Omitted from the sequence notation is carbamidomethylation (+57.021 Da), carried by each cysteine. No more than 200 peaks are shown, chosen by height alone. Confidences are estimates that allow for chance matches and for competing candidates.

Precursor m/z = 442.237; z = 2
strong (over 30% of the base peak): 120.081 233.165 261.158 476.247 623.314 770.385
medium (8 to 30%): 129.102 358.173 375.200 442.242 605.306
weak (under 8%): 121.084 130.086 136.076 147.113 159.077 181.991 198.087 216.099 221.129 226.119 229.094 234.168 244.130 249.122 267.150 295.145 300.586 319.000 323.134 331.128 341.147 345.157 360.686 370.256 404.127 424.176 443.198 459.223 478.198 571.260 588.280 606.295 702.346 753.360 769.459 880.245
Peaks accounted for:
| m/z | ion |
|---|---|
| 120.081 | imm(F) |
| 121.084 | imm(F) isotope |
| 129.102 | y1-H2O |
| 130.086 | y1-NH3 |
| 147.113 | y1 |
| 198.087 | int(TN-H2O) |
| 216.099 | int(TN) |
| 221.129 | int(FT-CO) |
| 229.094 | int(NN) |
| 233.165 | a2 |
| 234.168 | a2 isotope |
| 244.130 | y2-NH3 |
| 249.122 | int(FT) |
| 261.158 | b2 |
| 267.150 | int(FF-CO) |
| 295.145 | int(FF) |
| 358.173 | y3-NH3 |
| 375.200 | y3 |
| 459.223 | y4-NH3 |
| 476.247 | y4 |
| 605.306 | b5-H2O |
| 606.295 | b5-NH3 |
| 623.314 | b5 |
| 753.360 | y6-NH3 |
| 770.385 | y6 |
Putative IDs:
- LFFTNNK: near certain
Molecular formula: C42H62N10O11
Monoisotopic mass: 882.4600 Da
Backbone bonds with an ion: 6 of 6
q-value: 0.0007
From protein: Connectin-like (LOC113496187, A0A7E5VS15)
Taxon: Trichoplusia ni
Measured neutral mass: 882.459 Da
Residues the ladder does not order: none

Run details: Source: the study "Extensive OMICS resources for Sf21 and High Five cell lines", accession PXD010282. Species listed for the study: Spodoptera frugiperda and Trichoplusia ni. Proteogenomic resource study building genome assemblies and gene predictions for the insect cell lines Sf21 (Spodoptera frugiperda) and High Five (Trichoplusia ni). Deep proteomes of each cell line were acquired to validate predicted genes; there is no experimental treatment. Recorded for this sample: strain: High Five; material: cells; extract: tryptic peptides, high pH reversed-phase prefractionated; method: MaxQuant Andromeda peak list, HCD FTMS. The protein sample was treated with trypsin for digestion. These are deconvoluted peaks, so an ion of higher charge, the precursor included, can appear at its 1+ m/z.